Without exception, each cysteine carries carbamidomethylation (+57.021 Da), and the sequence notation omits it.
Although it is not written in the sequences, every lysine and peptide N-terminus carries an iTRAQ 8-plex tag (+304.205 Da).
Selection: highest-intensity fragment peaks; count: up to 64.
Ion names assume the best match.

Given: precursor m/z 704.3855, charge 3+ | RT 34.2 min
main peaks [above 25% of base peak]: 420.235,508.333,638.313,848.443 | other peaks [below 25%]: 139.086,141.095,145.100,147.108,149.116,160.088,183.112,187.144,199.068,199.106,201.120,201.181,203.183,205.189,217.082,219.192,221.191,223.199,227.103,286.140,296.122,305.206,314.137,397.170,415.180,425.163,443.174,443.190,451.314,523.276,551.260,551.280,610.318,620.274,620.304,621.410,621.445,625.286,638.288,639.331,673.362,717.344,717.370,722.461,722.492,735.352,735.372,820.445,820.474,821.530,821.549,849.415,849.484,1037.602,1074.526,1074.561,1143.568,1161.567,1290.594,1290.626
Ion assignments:
| m/z | ion |
|---|---|
| 451.314 | y1 |
| 508.333 | y2 |
| 621.410 | y3 |
| 722.461 | y4 |
| 821.549 | y5 |
| 1037.602 | y7 |
| 420.235 | b1 |
| 551.280 | b2 |
| 638.313 | b3 |
| 735.372 | b4 |
| 848.443 | b5 |
| 1074.561 | b7 |
| 1161.567 | b8 |
| 1290.626 | b9 |
| 620.304 | b3-H2O |
| 717.344 | b4-H2O |
| 1143.568 | b8-H2O |
| 523.276 | a2 |
| 610.318 | a3 |
| 820.445 | a5 |
| 183.112 | int. VT-H2O |
| 199.068 | int. ES-H2O |
| 199.106 | int. PE-CO |
| 201.120 | int. VT |
| 217.082 | int. ES |
| 227.103 | int. PE |
| 443.174 | int. PESE |
Potential peptides:
* DMSPLPESEVTLGK: 0.99
Modifications: only the fixed ones
Chemical formula: C78[13C]14H155N21[15N]2O30S
Theoretical neutral mass: 2110.1441 Da
Mass error: -4.5 ppm
Share of listed intensity explained: 64%
Bond coverage: 12 of 13
Source protein: Microtubule-associated protein 4 (Map4, P27546)
Position in protein: 473-486
Measured neutral mass: 2110.135 Da
Residues whose order the peaks leave open: P6-E7

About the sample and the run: Origin (species): Mus musculus. Conditions of this sample: material: cultured fibroblast cells; time: 24 h treatment; medium: DMEM with 10% fetal bovine serum; mixed in run: normal NIH-3T3 and Ras-transformed NIH-3T3 cells treated with vehicle (DMSO), geldanamycin, PU-H71 or pochoxime A. Proteolysis was carried out with trypsin. Spectrometer: TripleTOF 5600.